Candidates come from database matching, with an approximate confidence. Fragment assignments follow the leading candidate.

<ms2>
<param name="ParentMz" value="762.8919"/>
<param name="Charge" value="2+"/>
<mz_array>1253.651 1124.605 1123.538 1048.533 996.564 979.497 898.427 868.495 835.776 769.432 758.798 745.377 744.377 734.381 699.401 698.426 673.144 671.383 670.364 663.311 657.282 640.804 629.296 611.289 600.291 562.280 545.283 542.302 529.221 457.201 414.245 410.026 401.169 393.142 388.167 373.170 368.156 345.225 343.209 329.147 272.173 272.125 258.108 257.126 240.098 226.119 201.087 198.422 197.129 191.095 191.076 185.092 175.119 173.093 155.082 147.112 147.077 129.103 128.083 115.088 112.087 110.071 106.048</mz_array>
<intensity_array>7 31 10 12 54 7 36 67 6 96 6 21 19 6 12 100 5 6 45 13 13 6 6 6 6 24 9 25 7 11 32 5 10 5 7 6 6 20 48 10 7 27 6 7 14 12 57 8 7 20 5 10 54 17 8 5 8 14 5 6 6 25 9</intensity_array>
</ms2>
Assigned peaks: y(1)+ = 175.119; y(3)+ = 343.209; y(4)+ = 414.245; y(5)+ = 542.302; y(6)+ = 670.364; y(7)+ = 769.432; y(8)+ = 868.495; y(9)+ = 996.564; y(10)+ = 1124.605; y(11)+ = 1253.651; b(2)+ = 201.087; b(3)+ = 272.125; b(4)+ = 401.169; b(5)+ = 529.221; b(6)+ = 657.282; a(2)+ = 173.093; a(4)+ = 373.170; int. EQ-H2O = 240.098; int. QQ = 257.126; int. EQ = 258.108; int. AEQ = 329.147; int. AEQQ = 457.201; immonium R-NH3 = 112.087
Match: AEAEQQVVQQAPAR
Probability: 0.99
Next best: none in contention
Molecular formula: C63H105N21O23
Monoisotopic mass: 1523.7692 Da
Error: +0.0 ppm
Intensity explained: 56%
Bonds covered: 11 of 13
Protein match: Ribonuclease E (rne, A0ABY3Z6B9)
Cleavage: one end was not made by the enzyme
Residues the ladder does not order: A1-E2, P12-A13

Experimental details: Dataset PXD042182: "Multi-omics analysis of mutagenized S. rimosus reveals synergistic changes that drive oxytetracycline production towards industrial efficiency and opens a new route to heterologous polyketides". Sample organism: Streptomyces rimosus subsp. rimosus. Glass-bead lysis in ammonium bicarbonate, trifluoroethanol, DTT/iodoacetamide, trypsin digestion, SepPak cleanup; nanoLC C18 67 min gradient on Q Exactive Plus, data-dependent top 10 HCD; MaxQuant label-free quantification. The sample: material: cells. Protease: trypsin. The software merged each recognised isotope cluster into one peak at charge 1.